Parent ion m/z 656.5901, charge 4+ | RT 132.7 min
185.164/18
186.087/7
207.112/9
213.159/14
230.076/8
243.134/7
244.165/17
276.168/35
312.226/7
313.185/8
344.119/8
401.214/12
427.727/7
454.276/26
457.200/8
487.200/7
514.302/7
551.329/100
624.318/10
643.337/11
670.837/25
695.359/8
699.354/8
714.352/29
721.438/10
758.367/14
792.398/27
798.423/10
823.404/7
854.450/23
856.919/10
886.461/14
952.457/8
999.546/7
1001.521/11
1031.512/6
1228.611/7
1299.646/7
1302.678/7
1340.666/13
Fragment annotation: 401.214 y3, 514.302 y4, 643.337 y5, 758.367 y6, 886.461 y7, 999.546 y8, 1340.666 y11, 670.837 y11 2+, 714.352 y12 2+, 792.398 y14 2+, 856.919 y15 2+, 213.159 b2, 312.226 b3, 798.423 b7, 185.164 a2, 487.200 LDEE internal
Peptide call: LVVLDEELEGVSPDELKDELPER
Assignment confidence: 99%
Close rivals: n/a
Modifications: none | Explained intensity: 39% | Bonds covered: 13 of 22 | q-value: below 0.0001 | Protein match: Glia maturation factor beta (Gmfb, Q9CQI3) | Residues: 42-64 | Taxon: Mus musculus | Order not fixed by the main ion series: L1-V2, L4-E7, G10-V11, P13-E15, P21-R23
Probably co-isolated: GQPASLLAYLEQAGASPHR, charge 3, m/z 656.01; its peaks: 186.087 b2, 624.318 y6, 695.359 y7, 952.457 y9, 1228.611 y11, 1299.646 y12

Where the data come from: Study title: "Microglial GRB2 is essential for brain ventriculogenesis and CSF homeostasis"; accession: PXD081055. The analysed material came from Mus musculus. Recorded for this sample: material: whole brain; genotype: microglia-specific Grb2 knockout (Cx3cr1-Cre Grb2 fl/fl); health: hydrocephalus. The protease used was trypsin. Acquired on Q Exactive Plus with HCD.